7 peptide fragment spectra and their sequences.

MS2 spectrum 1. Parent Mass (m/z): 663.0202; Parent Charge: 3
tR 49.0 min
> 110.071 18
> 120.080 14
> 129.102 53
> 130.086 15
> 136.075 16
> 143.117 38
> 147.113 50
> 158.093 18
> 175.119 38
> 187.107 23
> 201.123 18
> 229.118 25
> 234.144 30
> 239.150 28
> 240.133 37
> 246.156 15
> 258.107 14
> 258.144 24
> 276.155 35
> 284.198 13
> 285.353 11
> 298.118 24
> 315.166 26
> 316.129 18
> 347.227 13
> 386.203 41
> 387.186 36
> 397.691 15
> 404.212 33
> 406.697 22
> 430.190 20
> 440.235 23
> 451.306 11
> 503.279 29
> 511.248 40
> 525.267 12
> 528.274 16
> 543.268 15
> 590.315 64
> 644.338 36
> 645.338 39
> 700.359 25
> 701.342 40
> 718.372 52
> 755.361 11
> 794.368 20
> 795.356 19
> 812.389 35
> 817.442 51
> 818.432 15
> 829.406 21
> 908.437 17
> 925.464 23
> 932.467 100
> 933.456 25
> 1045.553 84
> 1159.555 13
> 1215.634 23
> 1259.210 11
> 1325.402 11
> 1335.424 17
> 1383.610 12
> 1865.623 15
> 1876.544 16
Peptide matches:
* QKEAASR[+0.9840]GILDVQSVQEK - confident
Formula: C83H143N25O31; Monoisotopic mass: 1986.0382 Da; Protein: Small VCP/p97-interacting protein (SVIP, Q8NHG7); Species: Homo sapiens
Identified fragments: 147.11 y1 +K | 276.16 y2 +E | 404.21 y3 +Q | 503.28 y4 +V | 590.32 y5 +S | 718.37 y6 +Q | 817.44 y7 +V | 932.47 y8 +D | 1045.55 y9 +L | 386.20 b3 +QKE | 528.27 b5 +AA | 829.41 b8 +SR[+0.9840]G | 129.10 y1-H2O | 130.09 y1-NH3 | 258.14 y2-H2O | 387.19 y3-NH3 | 700.36 y6-H2O | 701.34 y6-NH3 | 239.15 b2-H2O | 240.13 b2-NH3 | 120.08 b2-H2O++ | 511.25 b5-NH3 | 755.36 b7-NH3 | 812.39 b8-NH3 | 406.70 b8-NH3++ | 925.46 b9-NH3 | 187.11 int SV | 201.12 int LD-CO | 229.12 int LD | 258.11 int QE | 284.20 int GIL | 315.17 int VQS | 430.19 int DVQS

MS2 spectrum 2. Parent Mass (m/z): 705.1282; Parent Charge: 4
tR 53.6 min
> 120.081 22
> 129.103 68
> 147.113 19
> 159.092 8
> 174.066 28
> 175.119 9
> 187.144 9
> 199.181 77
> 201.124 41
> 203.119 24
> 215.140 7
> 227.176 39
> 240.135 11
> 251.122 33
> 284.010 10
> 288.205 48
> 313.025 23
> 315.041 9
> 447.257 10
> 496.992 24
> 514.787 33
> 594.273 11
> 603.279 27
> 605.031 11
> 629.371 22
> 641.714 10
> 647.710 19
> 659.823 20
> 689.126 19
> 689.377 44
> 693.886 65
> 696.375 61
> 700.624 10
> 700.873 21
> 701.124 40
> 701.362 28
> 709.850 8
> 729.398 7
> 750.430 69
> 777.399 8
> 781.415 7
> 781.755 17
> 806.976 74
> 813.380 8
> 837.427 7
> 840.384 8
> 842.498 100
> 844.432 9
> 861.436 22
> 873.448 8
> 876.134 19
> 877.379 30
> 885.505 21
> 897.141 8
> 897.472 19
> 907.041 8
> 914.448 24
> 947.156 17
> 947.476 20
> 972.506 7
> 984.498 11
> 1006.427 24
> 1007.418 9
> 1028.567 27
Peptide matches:
* KAM[+15.9949]EGAGTDEKALIEILATRTNAEIR - confident
Formula: C118H205N35O42S; Monoisotopic mass: 2816.4702 Da; Protein: Annexin A6 (ANXA6, P08133); Species: Homo sapiens
Identified fragments: 175.12 y1 +R | 288.21 y2 +I | 629.37 y11++ | 693.89 y12++ +E | 750.43 y13++ +I | 806.98 y14++ +L | 842.50 y15++ +A | 647.71 y17+++ +EK | 1028.57 y18++ +D | 781.42 y22+++ | 873.45 y24+++ +M[+15.9949]E | 897.14 y25+++ +A | 877.38 b9 | 1006.43 b10 +E | 603.28 b12++ +KA | 659.82 b13++ +L | 837.43 b16++ +IEI | 777.40 b22+++ | 813.38 b9-CH4SO | 594.27 b12-H2O++ | 689.13 prec-CH4SO++++ | 700.62 prec-H2O++++ | 700.87 prec-NH3++++ | 689.38 prec-CH4SO++++ isotope | 701.12 prec-NH3++++ isotope | 781.76 y22+++ isotope | 897.47 y25+++ isotope

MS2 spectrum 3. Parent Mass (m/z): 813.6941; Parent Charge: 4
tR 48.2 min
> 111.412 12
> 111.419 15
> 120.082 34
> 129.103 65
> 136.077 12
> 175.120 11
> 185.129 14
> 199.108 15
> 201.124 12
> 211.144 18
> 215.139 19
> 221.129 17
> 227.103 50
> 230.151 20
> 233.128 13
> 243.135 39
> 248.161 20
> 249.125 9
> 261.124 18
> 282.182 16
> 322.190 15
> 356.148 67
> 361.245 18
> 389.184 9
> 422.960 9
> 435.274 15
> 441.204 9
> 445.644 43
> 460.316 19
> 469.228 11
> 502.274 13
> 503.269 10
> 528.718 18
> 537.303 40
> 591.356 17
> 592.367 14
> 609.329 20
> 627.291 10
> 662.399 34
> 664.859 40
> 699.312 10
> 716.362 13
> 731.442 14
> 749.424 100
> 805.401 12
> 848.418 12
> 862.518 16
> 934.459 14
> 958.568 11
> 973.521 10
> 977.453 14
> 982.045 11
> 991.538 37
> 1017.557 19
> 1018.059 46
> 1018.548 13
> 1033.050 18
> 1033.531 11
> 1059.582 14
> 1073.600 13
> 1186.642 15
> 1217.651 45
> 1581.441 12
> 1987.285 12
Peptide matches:
* KTKPYIQVDIGGGQTKTFAPEEISAMVLTK selected as M+1 - probable
Formula: C146H240N36O45S; Monoisotopic mass: 3249.7319 Da; Protein: Endoplasmic reticulum chaperone BiP (HSPA5, P11021); Species: Homo sapiens
Identified fragments: 248.16 y2 +TK | 361.25 y3 +L | 460.32 y4 +V | 591.36 y5 +M | 662.40 y6 +A | 749.42 y7 +S | 862.52 y8 +I | 991.54 y9 +E | 1217.65 y11 +PE | 609.33 y11++ | 1033.05 y20++ | 230.15 b2 +KT | 731.44 b6 | 958.57 b8 +QV | 1073.60 b9 +D | 537.30 b9++ | 982.05 b18++ | 1017.56 b19++ +A | 129.10 y1-H2O | 356.15 int PEE | 389.18 int SAMV | 469.23 int PEEI | 716.36 int PYIQVD | 120.08 imm. F | 136.08 imm. Y | 1018.06 b19++ isotope

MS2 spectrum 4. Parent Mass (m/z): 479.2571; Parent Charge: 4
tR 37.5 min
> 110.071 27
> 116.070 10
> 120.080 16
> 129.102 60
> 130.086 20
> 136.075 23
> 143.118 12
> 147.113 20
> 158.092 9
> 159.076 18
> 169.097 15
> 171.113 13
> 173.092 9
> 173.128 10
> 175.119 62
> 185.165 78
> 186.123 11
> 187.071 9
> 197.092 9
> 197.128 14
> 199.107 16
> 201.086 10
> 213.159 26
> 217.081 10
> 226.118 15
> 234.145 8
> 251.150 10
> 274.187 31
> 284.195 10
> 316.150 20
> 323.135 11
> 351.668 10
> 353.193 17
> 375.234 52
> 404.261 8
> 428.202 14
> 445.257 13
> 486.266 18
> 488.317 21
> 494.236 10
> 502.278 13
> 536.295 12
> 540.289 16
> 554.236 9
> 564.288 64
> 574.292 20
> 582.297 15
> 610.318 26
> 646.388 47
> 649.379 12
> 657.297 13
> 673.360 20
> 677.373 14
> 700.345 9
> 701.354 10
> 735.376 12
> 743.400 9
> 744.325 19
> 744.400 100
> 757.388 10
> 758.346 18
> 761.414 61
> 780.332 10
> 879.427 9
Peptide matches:
* [+42.0106]-TARPNITDNKDGTITVR - confident
Formula: C79H136N26O29; Monoisotopic mass: 1912.9967 Da; Protein: Filamin-C (FLNC, Q14315); Species: Homo sapiens
Identified fragments: 175.12 y1 +R | 274.19 y2 +V | 375.23 y3 +T | 488.32 y4 +I | 646.39 y6 +GT | 761.41 y7 +D | 445.26 y8++ +K | 502.28 y9++ +N | 610.32 y11++ +TD | 582.30 b5 | 158.09 y1-NH3 | 743.40 y7-H2O | 197.09 b2-H2O | 353.19 b3-H2O | 226.12 b4-NH3++ | 564.29 b5-H2O | 677.37 b6-H2O | 116.07 a1 | 159.08 int GT | 217.08 int TD

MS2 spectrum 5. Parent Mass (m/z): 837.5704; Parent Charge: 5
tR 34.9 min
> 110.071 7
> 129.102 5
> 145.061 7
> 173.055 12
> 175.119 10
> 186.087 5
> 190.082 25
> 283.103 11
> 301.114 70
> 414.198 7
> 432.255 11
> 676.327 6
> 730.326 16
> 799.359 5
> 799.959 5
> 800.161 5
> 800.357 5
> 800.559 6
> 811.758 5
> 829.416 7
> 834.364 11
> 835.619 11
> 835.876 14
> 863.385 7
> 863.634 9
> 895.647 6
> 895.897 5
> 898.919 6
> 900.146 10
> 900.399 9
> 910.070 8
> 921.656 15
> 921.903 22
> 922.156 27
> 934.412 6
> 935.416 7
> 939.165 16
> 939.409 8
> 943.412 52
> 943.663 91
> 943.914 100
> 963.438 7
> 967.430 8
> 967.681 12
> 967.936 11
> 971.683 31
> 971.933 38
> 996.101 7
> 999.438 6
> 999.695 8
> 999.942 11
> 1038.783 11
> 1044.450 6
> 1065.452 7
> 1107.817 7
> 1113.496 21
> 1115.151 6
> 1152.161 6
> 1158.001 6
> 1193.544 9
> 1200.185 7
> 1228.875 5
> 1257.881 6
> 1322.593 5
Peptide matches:
* N[+0.9840]GQISSEEPKQEEEREQGSDEISHHEKMEEEDKER - confident
Formula: C167H263N51O73S; Monoisotopic mass: 4182.8156 Da; Protein: Caldesmon (CALD1, Q05682); Species: Homo sapiens
Identified fragments: 175.12 y1 +R | 432.26 y3 +KE | 676.33 y5 +ED | 934.41 y7 +EE | 1065.45 y8 +M | 1193.54 y9 +K | 1322.59 y10 +E | 730.33 y11++ +H | 898.92 y14++ +ISH | 963.44 y15++ +E | 1113.50 y27+++ | 173.06 b2 +N[+0.9840]G | 301.11 b3 +Q | 414.20 b4 +I | 943.41 b9 | 834.36 b22+++ | 863.39 b23+++ +S | 283.10 b3-H2O | 145.06 a2 | 110.07 imm. H | 935.42 y7 isotope

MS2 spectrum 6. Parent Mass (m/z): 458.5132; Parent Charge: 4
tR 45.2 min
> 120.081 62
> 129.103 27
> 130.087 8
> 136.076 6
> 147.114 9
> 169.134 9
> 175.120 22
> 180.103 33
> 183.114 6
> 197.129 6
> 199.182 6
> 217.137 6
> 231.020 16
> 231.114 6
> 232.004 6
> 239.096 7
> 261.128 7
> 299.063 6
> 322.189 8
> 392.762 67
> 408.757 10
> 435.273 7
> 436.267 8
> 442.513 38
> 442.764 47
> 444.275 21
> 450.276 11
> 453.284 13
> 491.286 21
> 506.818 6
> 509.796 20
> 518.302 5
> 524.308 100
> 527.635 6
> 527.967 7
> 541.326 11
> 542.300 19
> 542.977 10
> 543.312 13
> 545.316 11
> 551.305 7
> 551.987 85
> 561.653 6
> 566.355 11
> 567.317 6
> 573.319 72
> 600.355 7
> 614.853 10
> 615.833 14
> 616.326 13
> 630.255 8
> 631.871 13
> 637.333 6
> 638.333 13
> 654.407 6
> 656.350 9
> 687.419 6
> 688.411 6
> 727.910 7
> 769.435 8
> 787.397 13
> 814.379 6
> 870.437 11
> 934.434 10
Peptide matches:
* IM[+15.9949]VSRSEIDLLNIRR - confident
Formula: C77H139N25O24S; Monoisotopic mass: 1830.0146 Da; Protein: Annexin A6 (ANXA6, P08133); Species: Homo sapiens
Identified fragments: 175.12 y1 +R | 392.76 y6++ | 450.28 y7++ +D | 506.82 y8++ +I | 614.85 y10++ +SE | 491.29 y12+++ +SR | 524.31 y13+++ +V | 573.32 y14+++ +M[+15.9949] | 261.13 b2 +IM[+15.9949] | 541.33 y4-NH3 | 654.41 y5-NH3 | 727.91 y12-NH3++ | 197.13 b2-CH4SO | 442.51 prec-CH4SO++++ | 442.76 prec-CH4SO++++ isotope

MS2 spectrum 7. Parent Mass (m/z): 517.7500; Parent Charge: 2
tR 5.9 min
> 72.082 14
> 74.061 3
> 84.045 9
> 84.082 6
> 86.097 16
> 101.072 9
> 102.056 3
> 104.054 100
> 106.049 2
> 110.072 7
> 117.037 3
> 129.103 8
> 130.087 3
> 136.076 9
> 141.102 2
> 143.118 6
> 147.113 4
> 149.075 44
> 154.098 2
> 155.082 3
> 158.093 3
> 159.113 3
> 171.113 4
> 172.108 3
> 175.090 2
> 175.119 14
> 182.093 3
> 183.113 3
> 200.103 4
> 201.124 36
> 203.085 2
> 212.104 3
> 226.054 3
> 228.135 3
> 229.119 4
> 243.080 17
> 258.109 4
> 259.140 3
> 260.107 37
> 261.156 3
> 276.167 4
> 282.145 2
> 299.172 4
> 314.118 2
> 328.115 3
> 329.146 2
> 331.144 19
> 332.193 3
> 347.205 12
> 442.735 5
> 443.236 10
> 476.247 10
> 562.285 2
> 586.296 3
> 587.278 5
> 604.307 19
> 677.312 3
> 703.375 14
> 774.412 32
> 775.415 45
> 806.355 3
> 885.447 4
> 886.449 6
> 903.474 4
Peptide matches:
* MQAVQEATR selected as M+1 - probable
Formula: C41H72N14O15S; Monoisotopic mass: 1032.5022 Da; Protein: Plectin (PLEC, Q15149); Species: Homo sapiens
Identified fragments: 175.12 y1 +R | 276.17 y2 +T | 347.21 y3 +A | 476.25 y4 +E | 604.31 y5 +Q | 703.38 y6 +V | 774.41 y7 +A | 260.11 b2 +MQ | 331.14 b3 +A | 158.09 y1-NH3 | 259.14 y2-NH3 | 586.30 y5-H2O | 587.28 y5-NH3 | 885.45 y8-NH3 | 442.74 y8-H2O++ | 243.08 b2-NH3 | 314.12 b3-NH3 | 143.12 int AV-CO | 171.11 int AV | 172.11 int QA-CO | 200.10 int QA | 228.14 int VQ | 258.11 int QE | 299.17 int QAV | 329.15 int QEA | 72.08 imm. V | 74.06 imm. T | 84.05 imm. E-H2O | 101.07 imm. Q | 102.06 imm. E | 104.05 imm. M | 443.24 y8-H2O++ isotope | 775.42 y7 isotope | 886.45 y8-NH3 isotope

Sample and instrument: Biological source: Homo sapiens. The proteins underwent trypsin digestion. Fragmented by HCD.